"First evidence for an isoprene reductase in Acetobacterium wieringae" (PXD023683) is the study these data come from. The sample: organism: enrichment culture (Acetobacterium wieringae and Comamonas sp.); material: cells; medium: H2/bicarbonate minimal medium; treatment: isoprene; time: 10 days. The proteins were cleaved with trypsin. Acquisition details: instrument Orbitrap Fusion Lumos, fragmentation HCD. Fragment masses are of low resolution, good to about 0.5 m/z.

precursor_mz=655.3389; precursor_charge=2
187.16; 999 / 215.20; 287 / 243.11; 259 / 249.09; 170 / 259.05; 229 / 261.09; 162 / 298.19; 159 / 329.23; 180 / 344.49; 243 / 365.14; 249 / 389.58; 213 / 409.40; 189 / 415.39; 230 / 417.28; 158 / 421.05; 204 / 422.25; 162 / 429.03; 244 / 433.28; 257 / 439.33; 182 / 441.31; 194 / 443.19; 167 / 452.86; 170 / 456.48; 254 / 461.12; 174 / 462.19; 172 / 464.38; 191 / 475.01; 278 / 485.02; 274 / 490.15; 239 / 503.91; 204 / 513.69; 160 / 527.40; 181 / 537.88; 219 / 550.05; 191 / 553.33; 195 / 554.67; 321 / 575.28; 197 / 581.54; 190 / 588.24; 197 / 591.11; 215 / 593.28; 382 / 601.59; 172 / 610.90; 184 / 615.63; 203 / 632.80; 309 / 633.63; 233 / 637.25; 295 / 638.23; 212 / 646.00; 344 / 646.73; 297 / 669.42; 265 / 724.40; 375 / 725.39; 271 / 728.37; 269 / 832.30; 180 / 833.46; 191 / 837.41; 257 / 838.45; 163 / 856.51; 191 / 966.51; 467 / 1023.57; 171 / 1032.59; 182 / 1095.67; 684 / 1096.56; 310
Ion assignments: 187.16 = a2, 215.20 = b2, 464.38 = y4, 593.28 = y5, 646.00 = prec-H2O++, 724.40 = y6, 837.41 = y7, 838.45 = y7 13C, 966.51 = y8, 1095.67 = y9, 1096.56 = y9 13C
Peptide: TLEEIMEGLFK 0.99
Mods: none
Chemical formula: C59H96N12O19S
Monoisotopic mass: 1308.6635 Da
Cleavages seen: 6 of 10
Neutral mass: 1308.663 Da
Residues the ladder does not order: T1-L2, G8-K11